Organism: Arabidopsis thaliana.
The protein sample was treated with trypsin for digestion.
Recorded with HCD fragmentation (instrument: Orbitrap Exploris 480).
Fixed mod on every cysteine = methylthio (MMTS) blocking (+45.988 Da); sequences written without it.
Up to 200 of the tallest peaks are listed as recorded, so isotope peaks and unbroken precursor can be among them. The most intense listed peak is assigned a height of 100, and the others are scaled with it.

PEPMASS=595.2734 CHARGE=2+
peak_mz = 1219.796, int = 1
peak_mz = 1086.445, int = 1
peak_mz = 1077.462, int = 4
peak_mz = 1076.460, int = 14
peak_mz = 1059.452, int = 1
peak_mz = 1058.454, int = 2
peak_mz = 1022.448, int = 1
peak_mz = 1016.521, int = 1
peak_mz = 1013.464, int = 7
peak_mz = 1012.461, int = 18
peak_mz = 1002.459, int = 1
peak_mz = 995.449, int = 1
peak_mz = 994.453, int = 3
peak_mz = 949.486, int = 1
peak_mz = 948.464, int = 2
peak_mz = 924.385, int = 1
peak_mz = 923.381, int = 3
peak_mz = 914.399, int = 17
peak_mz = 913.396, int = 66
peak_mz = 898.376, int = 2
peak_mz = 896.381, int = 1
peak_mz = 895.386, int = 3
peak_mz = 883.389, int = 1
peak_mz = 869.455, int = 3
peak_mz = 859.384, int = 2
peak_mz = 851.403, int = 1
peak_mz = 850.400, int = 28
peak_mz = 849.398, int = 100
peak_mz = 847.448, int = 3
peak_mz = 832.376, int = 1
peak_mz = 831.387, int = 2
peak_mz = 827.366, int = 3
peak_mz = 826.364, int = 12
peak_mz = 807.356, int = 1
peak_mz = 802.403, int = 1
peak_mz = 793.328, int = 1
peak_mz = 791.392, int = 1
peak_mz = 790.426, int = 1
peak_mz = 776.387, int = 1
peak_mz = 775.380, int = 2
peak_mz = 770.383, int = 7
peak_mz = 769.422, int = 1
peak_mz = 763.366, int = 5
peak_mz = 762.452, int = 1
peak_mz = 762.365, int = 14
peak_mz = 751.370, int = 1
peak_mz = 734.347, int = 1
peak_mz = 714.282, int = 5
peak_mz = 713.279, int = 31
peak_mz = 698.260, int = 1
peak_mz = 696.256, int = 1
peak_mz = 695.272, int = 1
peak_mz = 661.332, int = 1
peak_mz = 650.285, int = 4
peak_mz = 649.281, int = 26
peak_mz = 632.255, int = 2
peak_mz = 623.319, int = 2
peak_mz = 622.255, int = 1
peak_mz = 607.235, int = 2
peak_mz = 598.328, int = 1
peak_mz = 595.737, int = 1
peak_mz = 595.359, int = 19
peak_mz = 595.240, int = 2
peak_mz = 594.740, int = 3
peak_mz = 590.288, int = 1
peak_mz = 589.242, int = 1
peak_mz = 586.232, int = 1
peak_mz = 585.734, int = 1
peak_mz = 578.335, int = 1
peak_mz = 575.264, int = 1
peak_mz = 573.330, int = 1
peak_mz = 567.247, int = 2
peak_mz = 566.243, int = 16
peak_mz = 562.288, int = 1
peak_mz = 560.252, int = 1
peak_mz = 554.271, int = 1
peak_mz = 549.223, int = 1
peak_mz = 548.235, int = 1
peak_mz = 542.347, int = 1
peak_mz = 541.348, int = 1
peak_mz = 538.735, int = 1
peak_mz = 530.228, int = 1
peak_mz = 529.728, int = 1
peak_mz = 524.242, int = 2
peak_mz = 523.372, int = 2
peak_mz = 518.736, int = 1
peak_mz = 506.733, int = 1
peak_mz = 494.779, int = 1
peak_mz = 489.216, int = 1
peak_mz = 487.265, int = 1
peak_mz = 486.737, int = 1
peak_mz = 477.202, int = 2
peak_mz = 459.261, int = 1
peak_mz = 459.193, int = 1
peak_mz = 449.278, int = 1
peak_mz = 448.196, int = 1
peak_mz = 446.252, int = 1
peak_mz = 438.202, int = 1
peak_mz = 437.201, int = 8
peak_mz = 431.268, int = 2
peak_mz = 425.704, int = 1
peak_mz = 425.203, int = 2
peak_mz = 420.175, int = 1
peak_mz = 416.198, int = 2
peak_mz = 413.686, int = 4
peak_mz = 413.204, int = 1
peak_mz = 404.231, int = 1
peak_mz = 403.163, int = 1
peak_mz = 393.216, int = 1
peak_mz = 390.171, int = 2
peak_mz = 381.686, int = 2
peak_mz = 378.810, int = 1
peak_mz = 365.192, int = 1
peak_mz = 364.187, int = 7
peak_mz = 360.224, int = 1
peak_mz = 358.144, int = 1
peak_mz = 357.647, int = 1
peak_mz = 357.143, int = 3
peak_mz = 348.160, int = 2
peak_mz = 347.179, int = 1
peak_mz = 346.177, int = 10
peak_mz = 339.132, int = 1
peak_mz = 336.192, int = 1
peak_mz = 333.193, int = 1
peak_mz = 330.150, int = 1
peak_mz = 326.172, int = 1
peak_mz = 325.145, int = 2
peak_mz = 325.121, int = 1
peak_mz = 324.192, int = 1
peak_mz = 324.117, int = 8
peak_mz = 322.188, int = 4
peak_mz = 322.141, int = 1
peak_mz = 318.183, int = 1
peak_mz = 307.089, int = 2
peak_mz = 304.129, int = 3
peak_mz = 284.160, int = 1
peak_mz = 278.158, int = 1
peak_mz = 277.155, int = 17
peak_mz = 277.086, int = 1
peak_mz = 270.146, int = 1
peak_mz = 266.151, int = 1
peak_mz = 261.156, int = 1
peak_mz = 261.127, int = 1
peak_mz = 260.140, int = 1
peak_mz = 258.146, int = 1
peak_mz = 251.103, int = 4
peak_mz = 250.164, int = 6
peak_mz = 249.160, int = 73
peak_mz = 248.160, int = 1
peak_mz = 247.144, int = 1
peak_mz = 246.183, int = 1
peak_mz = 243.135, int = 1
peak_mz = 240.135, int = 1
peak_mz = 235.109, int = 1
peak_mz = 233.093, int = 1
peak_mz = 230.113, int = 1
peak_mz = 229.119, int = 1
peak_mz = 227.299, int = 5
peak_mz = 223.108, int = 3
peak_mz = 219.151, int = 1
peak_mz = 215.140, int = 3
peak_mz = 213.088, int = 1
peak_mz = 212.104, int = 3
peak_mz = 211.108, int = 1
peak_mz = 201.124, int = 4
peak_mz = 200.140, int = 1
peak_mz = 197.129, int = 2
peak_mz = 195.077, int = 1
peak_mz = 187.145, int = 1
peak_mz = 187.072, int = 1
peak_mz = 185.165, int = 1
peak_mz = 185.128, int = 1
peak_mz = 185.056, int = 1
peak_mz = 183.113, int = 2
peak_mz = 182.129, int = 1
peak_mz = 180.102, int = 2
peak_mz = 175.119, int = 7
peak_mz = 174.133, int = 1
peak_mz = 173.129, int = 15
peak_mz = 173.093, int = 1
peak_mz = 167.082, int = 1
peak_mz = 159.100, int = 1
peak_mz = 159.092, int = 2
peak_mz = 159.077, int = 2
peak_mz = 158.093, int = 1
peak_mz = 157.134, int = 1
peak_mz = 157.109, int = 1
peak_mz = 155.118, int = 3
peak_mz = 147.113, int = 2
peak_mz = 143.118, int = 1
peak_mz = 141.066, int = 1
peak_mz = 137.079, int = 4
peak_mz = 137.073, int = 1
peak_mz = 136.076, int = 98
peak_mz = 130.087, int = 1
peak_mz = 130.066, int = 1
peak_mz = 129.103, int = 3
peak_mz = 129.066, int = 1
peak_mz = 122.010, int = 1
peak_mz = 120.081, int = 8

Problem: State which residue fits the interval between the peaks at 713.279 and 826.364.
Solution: They sit 113.085 apart, and that matches leucine or isoleucine (L/I) (residue mass 113.084).

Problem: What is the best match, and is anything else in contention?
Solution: {"LYSIM[+15.9949]EICR": 0.99}

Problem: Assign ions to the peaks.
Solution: 849.398 -> y7-CH4SO; 136.076 -> immonium Y; 249.160 -> a2; 913.396 -> y7; 713.279 -> y5; 850.400 -> y7-CH4SO 13C; 649.281 -> y5-CH4SO; 1012.461 -> y8-CH4SO; 277.155 -> b2; 914.399 -> y7 13C; 566.243 -> y4; 173.129 -> SI-CO internal; 762.365 -> y6-CH4SO; 1076.460 -> y8; 826.364 -> y6; 346.177 -> b3-H2O; 437.201 -> y3; 324.117 -> y2; 175.119 -> y1; 364.187 -> b3; 1013.464 -> y8-CH4SO 13C; 250.164 -> a2 13C; 714.282 -> y5 13C; 763.366 -> y6-CH4SO 13C; 650.285 -> y5-CH4SO 13C; 251.103 -> YS internal; 137.079 -> immonium Y 13C; 1077.462 -> y8 13C; 413.686 -> y6²⁺; 201.124 -> SI internal; 827.366 -> y6 13C; 895.386 -> y7-H2O; 215.140 -> EI-CO internal; 357.143 -> y5²⁺; 223.108 -> YS-CO internal; 567.247 -> y4 13C; 390.171 -> IM[+15.9949]E internal; 183.113 -> SI-H2O internal; 307.089 -> y2-NH3; 348.160 -> SIM[+15.9949] internal; 325.145 -> y5-CH4SO²⁺; 381.686 -> y6-CH4SO²⁺; 477.202 -> SIM[+15.9949]E internal; 1058.454 -> y8-H2O; 277.086 -> M[+15.9949]E internal; 420.175 -> y3-NH3; 548.235 -> y4-H2O; 278.158 -> b2 13C; 261.127 -> IM[+15.9949] internal; 158.093 -> y1-NH3; 529.728 -> y8-H2O²⁺; 538.735 -> y8²⁺; 506.733 -> y8-CH4SO²⁺; 365.192 -> b3 13C; 696.256 -> y5-NH3; 1059.452 -> y8-H2O 13C; 448.196 -> y7-H2O²⁺; 347.179 -> b3-H2O 13C; 438.202 -> y3 13C; 695.272 -> y5-H2O; 243.135 -> EI internal; 325.121 -> y2 13C; 157.109 -> y1-H2O; 336.192 -> a3; 530.228 -> y8-H2O²⁺ 13C; 233.093 -> YS-H2O internal; 851.403 -> y7-CH4SO 13C2; 357.647 -> y5²⁺ 13C; 330.150 -> SIM[+15.9949]-H2O internal; 459.261 -> b4-H2O; 549.223 -> y4-NH3; 174.133 -> SI-CO internal 13C